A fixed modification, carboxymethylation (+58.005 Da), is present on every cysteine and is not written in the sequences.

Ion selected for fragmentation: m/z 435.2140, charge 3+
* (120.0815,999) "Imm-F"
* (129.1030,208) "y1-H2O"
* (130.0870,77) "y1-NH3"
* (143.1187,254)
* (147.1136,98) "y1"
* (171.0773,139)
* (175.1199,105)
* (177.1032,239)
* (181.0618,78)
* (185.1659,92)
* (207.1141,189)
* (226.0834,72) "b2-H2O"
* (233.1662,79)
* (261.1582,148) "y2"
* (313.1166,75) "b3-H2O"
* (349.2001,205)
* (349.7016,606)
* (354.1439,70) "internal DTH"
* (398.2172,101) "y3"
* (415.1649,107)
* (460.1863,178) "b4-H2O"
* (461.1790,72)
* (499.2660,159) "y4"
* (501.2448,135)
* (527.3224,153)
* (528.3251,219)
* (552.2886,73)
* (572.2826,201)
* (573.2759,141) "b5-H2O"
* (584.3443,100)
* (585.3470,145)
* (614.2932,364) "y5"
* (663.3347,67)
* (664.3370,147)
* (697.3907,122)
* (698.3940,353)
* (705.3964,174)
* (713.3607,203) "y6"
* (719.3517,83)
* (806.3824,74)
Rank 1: QDSFLVDTHNK
Confidence: 99%
Could also be: none in contention
Elemental formula: C56H86N16O20
Precursor mass error: -0.2 ppm
Share of listed intensity explained: 41%
Bond coverage: 6 of 10
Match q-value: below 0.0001
Precursor neutral mass: 1302.620 Da
Residues whose order the peaks leave open: Q1-L5

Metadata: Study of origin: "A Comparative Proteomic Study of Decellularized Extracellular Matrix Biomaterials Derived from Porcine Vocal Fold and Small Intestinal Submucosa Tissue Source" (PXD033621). The sample derives from Sus scrofa. Experimental condition: material: vocal fold; treatment: decellularized. Proteins were cut into peptides with trypsin. Acquisition instrument: Orbitrap Fusion.